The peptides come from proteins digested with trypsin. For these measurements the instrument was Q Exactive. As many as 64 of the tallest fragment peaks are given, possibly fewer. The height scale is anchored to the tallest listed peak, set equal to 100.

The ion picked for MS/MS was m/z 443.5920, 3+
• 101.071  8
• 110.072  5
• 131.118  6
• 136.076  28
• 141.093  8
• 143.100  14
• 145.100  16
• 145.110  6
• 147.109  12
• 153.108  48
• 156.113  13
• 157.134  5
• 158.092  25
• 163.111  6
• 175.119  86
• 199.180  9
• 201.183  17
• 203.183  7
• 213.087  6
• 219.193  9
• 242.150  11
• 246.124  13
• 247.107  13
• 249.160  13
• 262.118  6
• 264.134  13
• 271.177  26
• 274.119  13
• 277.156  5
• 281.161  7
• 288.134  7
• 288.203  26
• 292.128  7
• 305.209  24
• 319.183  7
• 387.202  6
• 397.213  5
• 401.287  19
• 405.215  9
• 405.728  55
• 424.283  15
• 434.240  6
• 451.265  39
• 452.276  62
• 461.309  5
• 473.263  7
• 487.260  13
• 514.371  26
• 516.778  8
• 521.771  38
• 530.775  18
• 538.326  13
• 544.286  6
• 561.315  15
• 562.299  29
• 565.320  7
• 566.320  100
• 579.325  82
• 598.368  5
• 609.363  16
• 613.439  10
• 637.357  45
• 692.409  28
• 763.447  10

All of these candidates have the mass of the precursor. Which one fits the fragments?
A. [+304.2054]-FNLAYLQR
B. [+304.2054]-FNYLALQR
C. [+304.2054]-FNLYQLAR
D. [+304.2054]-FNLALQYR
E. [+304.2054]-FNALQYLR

Pick E, [+304.2054]-FNALQYLR.

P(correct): 0.99
Interpreted peaks:
imm Q: 101.071
imm Y: 136.076
y1-NH3: 158.092
y1: 175.119
internal-LQ: 242.150
internal-YL-CO: 249.160
internal-QY-CO: 264.134
y2-NH3: 271.177
internal-YL: 277.156
y2: 288.203
internal-QY: 292.128
internal-LQY: 405.215
a1: 424.283
y3-NH3: 434.240
y3: 451.265
b1: 452.276
a2: 538.326
y4-H2O: 561.315
y4-NH3: 562.299
b2: 566.320
y4: 579.325
a3: 609.363
b3: 637.357
y5: 692.409
y6: 763.447